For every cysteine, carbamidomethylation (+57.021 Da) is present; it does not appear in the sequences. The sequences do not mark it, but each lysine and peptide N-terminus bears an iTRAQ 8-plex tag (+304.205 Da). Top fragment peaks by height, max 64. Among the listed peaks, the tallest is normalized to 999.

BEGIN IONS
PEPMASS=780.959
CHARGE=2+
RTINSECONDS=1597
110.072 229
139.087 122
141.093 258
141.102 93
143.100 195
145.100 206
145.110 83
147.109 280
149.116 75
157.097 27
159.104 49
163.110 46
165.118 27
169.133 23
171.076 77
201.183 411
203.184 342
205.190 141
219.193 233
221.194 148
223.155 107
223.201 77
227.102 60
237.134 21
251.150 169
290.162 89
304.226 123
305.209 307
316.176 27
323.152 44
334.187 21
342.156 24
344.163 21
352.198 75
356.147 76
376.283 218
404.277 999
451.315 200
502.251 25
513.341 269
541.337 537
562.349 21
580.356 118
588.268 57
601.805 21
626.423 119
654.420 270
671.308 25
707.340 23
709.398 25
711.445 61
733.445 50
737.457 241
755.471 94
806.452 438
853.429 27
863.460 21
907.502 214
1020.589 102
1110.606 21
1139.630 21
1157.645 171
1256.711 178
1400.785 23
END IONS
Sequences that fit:
1) VHLTPEEK (secure)
Mods: only the fixed ones | Elemental formula: C56[13C]14H117N17[15N]2O20 | Matched intensity: 57% | Cleavages seen: 7 of 7 | Precursor neutral mass: 1559.903 Da
Ion assignments: y1 (451.315), y2 (580.356), y3 (709.398), y4 (806.452), y5 (907.502), y6 (1020.589), y7 (1157.645), b1 (404.277), b2 (541.337), b3 (654.420), b4 (755.471), b7 (1110.606), y2-H2O (562.349), y7-H2O (1139.630), b4-H2O (737.457), a1 (376.283), a2 (513.341), a3 (626.423), int. HL-CO (223.155), int. PE (227.102), int. HL (251.150), int. HLT-H2O (334.187), int. HLT (352.198), immonium H (110.072), tag ion (305.209)

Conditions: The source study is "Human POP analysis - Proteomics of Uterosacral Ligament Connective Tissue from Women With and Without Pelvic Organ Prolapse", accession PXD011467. This sample is of Homo sapiens origin. Sample conditions: material: uterosacral ligament connective tissue. The proteins underwent trypsin digestion. Instrument for these spectra: Q Exactive.